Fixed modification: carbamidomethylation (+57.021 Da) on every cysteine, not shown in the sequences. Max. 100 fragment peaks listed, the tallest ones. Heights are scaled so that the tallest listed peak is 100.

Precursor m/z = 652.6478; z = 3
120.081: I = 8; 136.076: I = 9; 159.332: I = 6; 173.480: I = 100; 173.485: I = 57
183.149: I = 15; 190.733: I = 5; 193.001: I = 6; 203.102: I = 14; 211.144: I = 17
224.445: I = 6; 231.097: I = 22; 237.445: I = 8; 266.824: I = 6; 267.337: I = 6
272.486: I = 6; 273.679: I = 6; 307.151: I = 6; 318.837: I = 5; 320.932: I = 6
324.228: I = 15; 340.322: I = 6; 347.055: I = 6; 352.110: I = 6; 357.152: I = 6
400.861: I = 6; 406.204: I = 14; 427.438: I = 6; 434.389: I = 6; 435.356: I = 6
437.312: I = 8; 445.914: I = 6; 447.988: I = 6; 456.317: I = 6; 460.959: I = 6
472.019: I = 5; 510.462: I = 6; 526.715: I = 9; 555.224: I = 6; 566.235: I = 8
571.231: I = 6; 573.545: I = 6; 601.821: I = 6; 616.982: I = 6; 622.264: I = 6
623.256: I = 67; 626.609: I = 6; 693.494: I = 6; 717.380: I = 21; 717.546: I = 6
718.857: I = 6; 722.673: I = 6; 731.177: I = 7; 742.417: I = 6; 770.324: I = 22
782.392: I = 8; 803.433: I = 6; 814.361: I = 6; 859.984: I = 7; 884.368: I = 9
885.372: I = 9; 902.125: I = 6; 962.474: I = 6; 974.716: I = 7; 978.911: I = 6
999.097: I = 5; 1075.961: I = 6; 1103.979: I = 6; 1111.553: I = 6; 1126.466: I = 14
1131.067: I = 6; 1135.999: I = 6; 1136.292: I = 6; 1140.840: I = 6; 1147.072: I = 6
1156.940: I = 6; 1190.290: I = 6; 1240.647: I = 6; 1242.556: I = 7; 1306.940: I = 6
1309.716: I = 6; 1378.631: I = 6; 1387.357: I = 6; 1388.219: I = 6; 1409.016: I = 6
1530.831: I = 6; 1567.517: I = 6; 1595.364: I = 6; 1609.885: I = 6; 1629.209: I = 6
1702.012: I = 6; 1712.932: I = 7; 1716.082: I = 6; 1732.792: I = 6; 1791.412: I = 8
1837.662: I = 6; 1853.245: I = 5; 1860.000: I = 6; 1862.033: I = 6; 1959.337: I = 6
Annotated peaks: 120.081 = imm. F, 136.076 = imm. Y, 203.102 = a2+, 231.097 = b2+, 324.228 = int. PII, 357.152 = int. GGQN, 406.204 = y4+, 437.312 = int. PIII, 526.715 = y10-NH3++, 555.224 = y11-NH3++, 566.235 = y5+, 623.256 = y6+, 717.380 = b6+, 770.324 = y7+, 884.368 = y8+, 885.372 = y8+ iso1, 1126.466 = y11+
Best match: TEYPIIIGGQNFGCGSSR (90%)
Modified residues: only the fixed ones | Chemical formula: C84H130N24O28S | Error: +0.4 ppm | Order not fixed by the main ion series: T1-E2, Y3-I6, G8-Q10, G15-R18

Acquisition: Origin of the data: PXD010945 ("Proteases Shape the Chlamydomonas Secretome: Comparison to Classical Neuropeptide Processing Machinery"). The biological material was derived from Chlamydomonas reinhardtii. Recorded for this sample: material: soluble secretome of mating gametes; extract: SDS-PAGE gel slice, tryptic digest. Protease for the digest: trypsin. Setup: Orbitrap Fusion, HCD.